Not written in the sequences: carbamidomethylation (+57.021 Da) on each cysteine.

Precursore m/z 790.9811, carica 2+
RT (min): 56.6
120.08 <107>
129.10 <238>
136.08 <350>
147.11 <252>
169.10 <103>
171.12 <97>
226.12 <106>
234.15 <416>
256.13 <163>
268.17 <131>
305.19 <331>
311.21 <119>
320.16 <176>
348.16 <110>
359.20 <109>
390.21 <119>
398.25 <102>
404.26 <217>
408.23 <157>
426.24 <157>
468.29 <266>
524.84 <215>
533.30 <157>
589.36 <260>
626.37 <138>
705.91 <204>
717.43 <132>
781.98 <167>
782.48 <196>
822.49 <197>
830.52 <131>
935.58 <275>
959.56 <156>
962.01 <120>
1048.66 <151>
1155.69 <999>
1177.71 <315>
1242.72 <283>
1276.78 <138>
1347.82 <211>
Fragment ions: 147.11 (y(1)), 234.15 (y(2)), 305.19 (y(3)), 404.26 (y(4)), 533.30 (y(5)), 626.37 (b(5)), 822.49 (b(7)), 935.58 (b(8)), 468.29 (b(8)++), 1048.66 (b(9)), 524.84 (b(9)++), 1177.71 (b(10)), 589.36 (b(10)++), 1276.78 (b(11)), 1347.82 (b(12)), 129.10 (y(1)-H2O), 781.98 (precursor-H2O++), 782.48 (precursor-NH3++)
Sequence: RELNLPVLLEVASK
Match confidence: very strong, 99%
Modified residues: none
Molecular formula: C71H125N19O21
Theoretical neutral mass: 1579.9297 Da
Backbone bonds with an ion: 8 of 13
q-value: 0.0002
From protein: SDR family oxidoreductase (RAK27_05815, A0AAW9K353)
Likely co-fragmented peptide: LGPASPVEITLLSQR [z=2] - 171.12 (b(2)), 268.17 (b(3)), 390.21 (y(3)), 426.24 (b(5)), 717.43 (y(6)), 830.52 (y(7)), 959.56 (y(8)), 1155.69 (y(10)), 1242.72 (y(11))

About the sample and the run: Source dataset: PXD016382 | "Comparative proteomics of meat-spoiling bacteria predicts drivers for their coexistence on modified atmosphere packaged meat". Sample details: material: bacterial cells; medium: meat simulation medium; time: exponential growth phase. Enzyme: trypsin. Fragmentation: HCD; instrument: Q Exactive HF-X.